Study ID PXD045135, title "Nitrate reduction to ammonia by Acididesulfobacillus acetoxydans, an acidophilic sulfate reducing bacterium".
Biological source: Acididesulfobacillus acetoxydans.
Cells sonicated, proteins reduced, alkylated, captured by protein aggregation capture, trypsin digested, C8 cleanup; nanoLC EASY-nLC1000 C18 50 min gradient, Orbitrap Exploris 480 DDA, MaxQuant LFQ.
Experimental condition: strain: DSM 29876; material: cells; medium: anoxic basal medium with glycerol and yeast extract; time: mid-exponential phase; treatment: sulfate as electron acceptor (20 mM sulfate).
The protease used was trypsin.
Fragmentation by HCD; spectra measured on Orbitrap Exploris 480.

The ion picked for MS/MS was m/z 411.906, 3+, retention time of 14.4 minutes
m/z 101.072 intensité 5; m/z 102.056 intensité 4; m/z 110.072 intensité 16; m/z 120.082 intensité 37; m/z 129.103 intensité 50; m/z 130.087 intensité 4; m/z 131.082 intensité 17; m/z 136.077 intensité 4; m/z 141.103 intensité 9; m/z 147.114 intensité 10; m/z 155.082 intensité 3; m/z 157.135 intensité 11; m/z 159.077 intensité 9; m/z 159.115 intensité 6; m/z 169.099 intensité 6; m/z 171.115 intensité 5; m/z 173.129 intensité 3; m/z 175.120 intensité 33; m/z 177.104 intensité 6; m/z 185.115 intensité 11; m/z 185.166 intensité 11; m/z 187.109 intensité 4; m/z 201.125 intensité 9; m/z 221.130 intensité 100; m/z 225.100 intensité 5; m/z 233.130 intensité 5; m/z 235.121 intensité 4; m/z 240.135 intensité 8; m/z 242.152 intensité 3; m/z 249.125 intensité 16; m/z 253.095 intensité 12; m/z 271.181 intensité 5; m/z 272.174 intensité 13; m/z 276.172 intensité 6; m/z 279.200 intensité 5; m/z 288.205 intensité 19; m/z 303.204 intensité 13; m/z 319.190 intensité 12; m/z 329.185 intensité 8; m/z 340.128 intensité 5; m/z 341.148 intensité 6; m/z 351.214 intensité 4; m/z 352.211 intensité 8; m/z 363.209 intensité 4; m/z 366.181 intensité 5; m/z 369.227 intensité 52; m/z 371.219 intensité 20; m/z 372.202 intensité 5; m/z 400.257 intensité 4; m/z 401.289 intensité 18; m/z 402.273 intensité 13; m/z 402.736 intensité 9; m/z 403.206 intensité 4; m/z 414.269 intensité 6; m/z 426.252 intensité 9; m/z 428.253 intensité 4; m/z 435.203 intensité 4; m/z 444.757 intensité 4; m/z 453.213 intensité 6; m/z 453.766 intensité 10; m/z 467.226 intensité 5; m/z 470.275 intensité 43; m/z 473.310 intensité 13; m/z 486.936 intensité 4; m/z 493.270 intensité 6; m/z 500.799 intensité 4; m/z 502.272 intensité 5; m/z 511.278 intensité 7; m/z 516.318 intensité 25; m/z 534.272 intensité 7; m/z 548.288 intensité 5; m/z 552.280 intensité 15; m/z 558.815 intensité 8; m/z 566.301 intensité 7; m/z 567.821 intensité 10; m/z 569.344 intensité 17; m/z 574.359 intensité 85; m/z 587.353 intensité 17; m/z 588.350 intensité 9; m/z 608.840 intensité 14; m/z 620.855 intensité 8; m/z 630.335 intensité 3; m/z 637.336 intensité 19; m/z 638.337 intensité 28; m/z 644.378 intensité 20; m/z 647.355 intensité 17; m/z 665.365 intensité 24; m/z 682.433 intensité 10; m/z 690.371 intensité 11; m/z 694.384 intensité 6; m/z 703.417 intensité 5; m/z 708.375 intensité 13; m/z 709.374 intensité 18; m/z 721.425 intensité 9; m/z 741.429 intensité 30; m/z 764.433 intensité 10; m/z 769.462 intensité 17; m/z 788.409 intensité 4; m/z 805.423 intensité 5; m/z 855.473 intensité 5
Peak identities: Imm-H at 110.07 | y1 at 175.12 | y3 2+ at 185.12 | a2 at 185.17 | b4 2+ at 233.13 | y2 at 272.17 | y5-H2O 2+ at 276.17 | internal DHS at 340.13 | y3-H2O at 351.21 | internal LDH at 366.18 | y3 at 369.23 | y8-H2O 2+ at 444.76 | internal LDHS at 453.21 | y8 2+ at 453.77 | y4 at 470.28 | y9-H2O 2+ at 502.27 | y9 2+ at 511.28 | b5-H2O at 534.27 | b5 at 552.28 | y10-H2O 2+ at 558.82 | y10 2+ at 567.82 | y5 at 569.34 | b6-H2O at 647.36 | b6 at 665.37 | y6 at 682.43 | b7 at 764.43 | y7 at 769.46
Candidates:
- VLDHSLVTPPR - firm, 99%
Modified residues: none; Calculated mass: 1232.6877 Da; Bond coverage: 10 of 10; Protein match: Peptidase M42, domain 2 (DEACI_2553, A0A8S0VXG9); Measured neutral mass: 1232.696 Da; Residues the ladder does not order: none
Probably mixed in: VSAFKEKNPGADIIR, charge 4, m/z 411.98; its peaks: b2 at 187.11 | y2 at 288.21 | y3 at 401.29 | y4 at 516.32 | y5 at 587.35 | y6 at 644.38 | y7 at 741.43 | y8 at 855.47